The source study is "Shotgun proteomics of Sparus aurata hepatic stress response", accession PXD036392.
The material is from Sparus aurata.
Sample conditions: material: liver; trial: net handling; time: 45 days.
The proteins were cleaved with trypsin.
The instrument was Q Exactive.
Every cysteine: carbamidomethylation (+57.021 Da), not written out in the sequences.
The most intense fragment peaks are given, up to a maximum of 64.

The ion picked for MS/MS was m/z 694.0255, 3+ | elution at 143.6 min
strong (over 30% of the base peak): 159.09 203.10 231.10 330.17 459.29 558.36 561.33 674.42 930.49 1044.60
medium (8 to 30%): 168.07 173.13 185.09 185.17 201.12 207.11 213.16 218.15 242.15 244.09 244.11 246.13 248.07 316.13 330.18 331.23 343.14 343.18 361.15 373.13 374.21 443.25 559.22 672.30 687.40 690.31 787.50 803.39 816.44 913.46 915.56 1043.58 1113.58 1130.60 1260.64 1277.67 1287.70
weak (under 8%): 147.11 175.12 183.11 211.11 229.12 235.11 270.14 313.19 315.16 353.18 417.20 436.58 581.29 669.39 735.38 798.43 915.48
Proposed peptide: TEVISCIFSLNEEVGALAK, probability 99%
PTMs: only the fixed ones | Calculated mass: 2079.0558 Da | Precursor mass error: -0.5 ppm | Intensity explained: 65% | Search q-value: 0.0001 | From protein: Phenylalanine-4-hydroxylase (PAH, A0A671WTF0) | Taxon: Sparus aurata | Residues the ladder does not order: T1-E2, S5-C6, G15-A16
Peak assignments: 147.11 (y1), 218.15 (y2), 331.23 (y3), 459.29 (y5), 558.36 (y6), 687.40 (y7), 816.44 (y8), 930.49 (y9), 1043.58 (y10), 1130.60 (y11), 1277.67 (y12), 231.10 (b2), 330.17 (b3), 443.25 (b4), 690.31 (b6), 803.39 (b7), 201.12 (y2-NH3), 669.39 (y7-H2O), 798.43 (y8-H2O), 913.46 (y9-NH3), 1113.58 (y11-NH3), 1260.64 (y12-NH3), 672.30 (b6-H2O), 203.10 (a2), 185.17 (VI-CO internal), 207.11 (FS-CO internal), 211.11 (EV-H2O internal), 213.16 (VI internal), 229.12 (EV internal), 235.11 (FS internal), 242.15 (GAL internal), 244.09 (NE internal), 248.07 (SC internal), 313.19 (GALA internal), 315.16 (SLN internal), 343.14 (ISC-H2O internal), 361.15 (ISC internal), 373.13 (NEE internal)